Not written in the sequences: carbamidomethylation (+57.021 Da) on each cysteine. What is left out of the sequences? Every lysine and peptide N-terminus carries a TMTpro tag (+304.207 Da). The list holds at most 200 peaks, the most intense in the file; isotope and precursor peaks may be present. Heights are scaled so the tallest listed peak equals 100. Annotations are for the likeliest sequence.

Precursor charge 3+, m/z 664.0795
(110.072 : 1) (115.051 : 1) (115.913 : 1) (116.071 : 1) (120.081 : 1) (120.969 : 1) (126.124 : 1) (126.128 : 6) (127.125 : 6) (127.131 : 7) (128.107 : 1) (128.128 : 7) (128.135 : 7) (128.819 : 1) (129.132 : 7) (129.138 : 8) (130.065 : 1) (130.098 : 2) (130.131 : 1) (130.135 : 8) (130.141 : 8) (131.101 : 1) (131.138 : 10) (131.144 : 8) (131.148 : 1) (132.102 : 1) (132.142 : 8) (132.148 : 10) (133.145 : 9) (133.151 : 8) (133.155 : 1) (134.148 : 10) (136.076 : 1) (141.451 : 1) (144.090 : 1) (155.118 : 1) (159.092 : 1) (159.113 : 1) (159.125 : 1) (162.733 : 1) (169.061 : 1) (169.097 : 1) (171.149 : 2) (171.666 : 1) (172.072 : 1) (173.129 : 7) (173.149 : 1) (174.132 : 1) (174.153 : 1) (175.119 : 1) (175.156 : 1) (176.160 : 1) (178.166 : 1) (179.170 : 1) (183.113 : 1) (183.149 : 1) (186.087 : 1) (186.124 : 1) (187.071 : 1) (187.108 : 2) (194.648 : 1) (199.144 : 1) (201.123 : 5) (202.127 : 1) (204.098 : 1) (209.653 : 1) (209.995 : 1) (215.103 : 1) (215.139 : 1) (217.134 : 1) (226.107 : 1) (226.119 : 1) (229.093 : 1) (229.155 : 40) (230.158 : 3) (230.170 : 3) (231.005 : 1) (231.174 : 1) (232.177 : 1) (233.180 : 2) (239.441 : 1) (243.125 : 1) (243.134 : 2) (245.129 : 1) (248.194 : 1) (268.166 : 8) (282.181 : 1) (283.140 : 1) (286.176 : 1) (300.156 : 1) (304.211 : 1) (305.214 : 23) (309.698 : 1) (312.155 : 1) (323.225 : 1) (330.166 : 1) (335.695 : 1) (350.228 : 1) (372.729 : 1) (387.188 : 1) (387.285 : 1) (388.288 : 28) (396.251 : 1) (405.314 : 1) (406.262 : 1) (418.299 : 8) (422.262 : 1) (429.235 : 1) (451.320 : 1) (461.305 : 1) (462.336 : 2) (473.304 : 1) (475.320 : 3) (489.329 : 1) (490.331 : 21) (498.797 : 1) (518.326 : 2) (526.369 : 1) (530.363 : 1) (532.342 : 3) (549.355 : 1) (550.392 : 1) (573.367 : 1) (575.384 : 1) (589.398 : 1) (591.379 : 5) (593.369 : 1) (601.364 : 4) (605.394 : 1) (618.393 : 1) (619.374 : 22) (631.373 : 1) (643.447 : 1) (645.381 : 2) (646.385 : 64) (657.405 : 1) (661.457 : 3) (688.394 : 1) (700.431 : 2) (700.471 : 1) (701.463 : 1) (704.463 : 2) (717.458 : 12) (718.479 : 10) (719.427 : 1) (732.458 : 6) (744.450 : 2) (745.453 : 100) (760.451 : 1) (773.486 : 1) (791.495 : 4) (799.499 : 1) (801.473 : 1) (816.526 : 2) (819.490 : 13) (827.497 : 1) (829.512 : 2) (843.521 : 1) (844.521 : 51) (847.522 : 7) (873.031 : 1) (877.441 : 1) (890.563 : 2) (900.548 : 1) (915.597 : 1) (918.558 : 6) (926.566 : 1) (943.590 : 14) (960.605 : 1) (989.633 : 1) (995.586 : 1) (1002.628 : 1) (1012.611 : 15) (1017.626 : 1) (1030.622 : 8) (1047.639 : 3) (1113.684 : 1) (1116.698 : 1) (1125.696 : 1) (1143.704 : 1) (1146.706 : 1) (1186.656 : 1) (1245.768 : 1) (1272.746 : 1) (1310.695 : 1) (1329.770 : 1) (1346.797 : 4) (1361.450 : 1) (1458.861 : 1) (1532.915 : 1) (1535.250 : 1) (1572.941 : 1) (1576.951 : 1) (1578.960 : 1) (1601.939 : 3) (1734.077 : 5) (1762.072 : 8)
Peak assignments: 115.051 = int(GG), 126.124 = reporter ion, 126.128 = reporter ion, 127.125 = reporter ion, 127.131 = reporter ion, 128.128 = reporter ion, 128.135 = reporter ion, 129.132 = reporter ion, 129.138 = reporter ion, 130.131 = reporter ion, 130.135 = reporter ion, 130.141 = reporter ion, 131.138 = reporter ion, 131.144 = reporter ion, 131.148 = reporter ion, 132.142 = reporter ion, 132.148 = reporter ion, 133.145 = reporter ion, 133.151 = reporter ion, 133.155 = reporter ion, 134.148 = reporter ion, 159.113 = int(VS-CO), 169.061 = int(EG-H2O), 169.097 = int(VS-H2O), 171.149 = int(VV-CO), 172.072 = int(GN), 173.129 = int(SL-CO), 174.132 = int(SL-CO) M+1, 183.113 = int(SL-H2O), 187.071 = int(EG), 187.108 = int(VS), 199.144 = int(VV), 201.123 = int(SL), 202.127 = int(SL) M+1, 215.139 = int(LE-CO), 229.093 = int(GGN), 229.155 = y2, 230.158 = y2 M+1, 243.134 = int(LE), 268.166 = int(VVS-H2O), 286.176 = int(VVS), 300.156 = int(LEG), 305.214 = cleaved tag, 312.155 = int(SLE-H2O), 330.166 = int(SLE), 387.188 = int(SLEG), 418.299 = b1, 429.235 = int(VSLE), 462.336 = int(GK-CO), 475.320 = b2, 490.331 = int(GK), 530.363 = int(KP), 532.342 = b3, 601.364 = int(EGK-H2O), 618.393 = a4, 619.374 = int(EGK), 643.447 = y3-H2O, 646.385 = b4, 661.457 = y3, 700.471 = y4-H2O, 717.458 = a5, 718.479 = y4, 732.458 = int(LEGK), 745.453 = b5, 816.526 = a6, 827.497 = b6-NH3, 829.512 = y5-H2O, 844.521 = b6, 847.522 = y5, 873.031 = b12-NH3^2, 915.597 = a7, 926.566 = b7-NH3, 943.590 = b7, 960.605 = y6, 1002.628 = a8, 1012.611 = b8-H2O, 1030.622 = b8, 1047.639 = y7, 1125.696 = b9-H2O, 1143.704 = b9, 1146.706 = y8, 1245.768 = y9, 1272.746 = b10, 1329.770 = b11, 1572.941 = y13, 1734.077 = a12, 1762.072 = b12
Peptide matches: {"LGGNVVVSLEGKPL": 0.99}
Modified residues: only the fixed ones | Chemical formula: C78[13C]14H158N18[15N]4O25 | Matched intensity: 84% | Taxon: Python bivittatus | Observed mass: 1989.217 Da | Order taken from the database: P13-L14

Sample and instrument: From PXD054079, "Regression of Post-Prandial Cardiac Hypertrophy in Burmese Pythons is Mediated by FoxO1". Source species: Python bivittatus. The digest was prepared with trypsin. The instrument was Q Exactive HF-X. Note that fragments of known charge are reported as if singly charged.